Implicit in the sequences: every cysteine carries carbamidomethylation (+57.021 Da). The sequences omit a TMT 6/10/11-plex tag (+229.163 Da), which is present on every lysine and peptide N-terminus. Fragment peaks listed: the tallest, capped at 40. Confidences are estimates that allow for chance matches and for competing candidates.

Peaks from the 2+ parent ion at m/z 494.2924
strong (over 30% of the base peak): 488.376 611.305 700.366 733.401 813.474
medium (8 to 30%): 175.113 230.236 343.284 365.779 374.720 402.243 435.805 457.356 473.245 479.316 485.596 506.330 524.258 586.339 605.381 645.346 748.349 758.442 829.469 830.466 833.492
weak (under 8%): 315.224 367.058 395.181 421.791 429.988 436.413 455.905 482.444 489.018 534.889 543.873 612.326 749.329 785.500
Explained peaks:
175.113: y1
402.243: y3
473.245: b3
586.339: b4
700.366: b5
813.474: b6
Interpretation: GDALNLR 95%
Mods: only the fixed ones
Theoretical neutral mass: 986.5712 Da
Bond coverage: 4 of 6
Stretches of unproven order: G1-A3

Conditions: Material from Homo sapiens was analysed. The sample: fraction: 18. The protein sample was treated with trypsin for digestion. Peptides were fragmented with CID and the spectra were recorded on Orbitrap Fusion Lumos.